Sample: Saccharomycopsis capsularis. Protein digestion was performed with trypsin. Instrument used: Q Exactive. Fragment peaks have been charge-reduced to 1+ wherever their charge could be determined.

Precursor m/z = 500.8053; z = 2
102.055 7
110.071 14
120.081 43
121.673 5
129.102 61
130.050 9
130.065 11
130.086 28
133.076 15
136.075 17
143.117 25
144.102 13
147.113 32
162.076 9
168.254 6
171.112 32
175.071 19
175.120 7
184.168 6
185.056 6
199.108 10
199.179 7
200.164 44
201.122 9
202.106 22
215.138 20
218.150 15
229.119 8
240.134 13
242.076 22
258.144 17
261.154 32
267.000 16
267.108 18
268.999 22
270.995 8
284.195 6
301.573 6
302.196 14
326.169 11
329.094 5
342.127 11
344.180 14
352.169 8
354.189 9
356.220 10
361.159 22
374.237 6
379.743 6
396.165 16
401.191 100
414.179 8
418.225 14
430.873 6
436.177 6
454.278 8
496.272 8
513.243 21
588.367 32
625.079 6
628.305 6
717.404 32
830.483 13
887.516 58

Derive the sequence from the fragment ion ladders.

The precursor's neutral mass is 999.596 Da, given m/z 500.8053 and charge 2+.

From a start of water plus a proton (19.018), the y ions read from the C-terminal end:
y1 147.113: +128.095 = K
y2 261.154: +114.041 = N
y3 374.237: +113.083 = L/I
y5 588.367: +214.130 = a gap that may be L/I + T (this step gives no order)
y6 717.404: +129.037 = E
y7 830.483: +113.079 = L/I
y8 887.516: +57.033 = G
The last y ion falls 113.09 short of MH+, which corresponds to L/I

Stepping through the b ions from the N-terminus, beginning from a proton (1.007):
b2 171.112: +170.105 = a gap that may be A + V, or G + L/I (this step gives no order)
b3 284.195: +113.083 = L/I

Combined: LGLE[gap 214.130]LNK. These steps give only the mass of each gap. Mass does not tell L from I, so L stands for either.

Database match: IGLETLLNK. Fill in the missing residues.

The gap of 214.130 is TL, calculated 214.132.
The whole peptide comes to 999.596 Da, against 999.596 measured.

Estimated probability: 99%
Fragment matches: imm. E 102.055, y1-H2O 129.102, y1-NH3 130.086, a2 143.117, y1 147.113, b2 171.112, y2 261.154, b3 284.195, internal-LET-H2O 326.169, internal-LET 344.180, y3 374.237, b5-H2O 496.272, y5 588.367, y6 717.404, y7 830.483, y8 887.516